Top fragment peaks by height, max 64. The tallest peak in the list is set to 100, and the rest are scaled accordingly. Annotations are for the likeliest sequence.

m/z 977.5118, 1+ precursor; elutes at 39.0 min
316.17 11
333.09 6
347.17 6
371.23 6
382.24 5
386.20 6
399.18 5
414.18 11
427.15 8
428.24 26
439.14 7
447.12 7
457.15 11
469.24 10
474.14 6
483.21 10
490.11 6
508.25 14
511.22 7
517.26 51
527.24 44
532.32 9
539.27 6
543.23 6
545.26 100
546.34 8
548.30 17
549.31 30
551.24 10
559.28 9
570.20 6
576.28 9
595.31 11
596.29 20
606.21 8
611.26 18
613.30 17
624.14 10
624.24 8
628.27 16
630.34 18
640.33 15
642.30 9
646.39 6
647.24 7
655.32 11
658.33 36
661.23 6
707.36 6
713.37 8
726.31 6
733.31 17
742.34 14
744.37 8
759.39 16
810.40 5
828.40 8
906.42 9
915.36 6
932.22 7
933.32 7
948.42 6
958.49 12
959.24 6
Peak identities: y5 (546.34), b5 (545.26), b6 +I (658.33), b7 +T (759.39), b5-H2O (527.24), b6-H2O (640.33), b7-NH3 (742.34), b8-H2O (828.40), a5 (517.26)
Potential peptides:
#1 TESNLITSL (confidence 0.99)
PTMs: none
Formula: C41H72N10O17
Calculated monoisotopic mass: 976.5077 Da
Precursor mass error: -3.2 ppm
Explained intensity: 35%
From protein: FHF complex subunit HOOK-interacting protein 2B (FHIP2B, Q86V87)
Precursor neutral mass: 976.505 Da

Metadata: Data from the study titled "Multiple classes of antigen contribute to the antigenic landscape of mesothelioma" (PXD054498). The sample material stems from Homo sapiens. No digest: the peptides were measured without adding a protease. The instrument was Bruker Daltonics timsTOF series.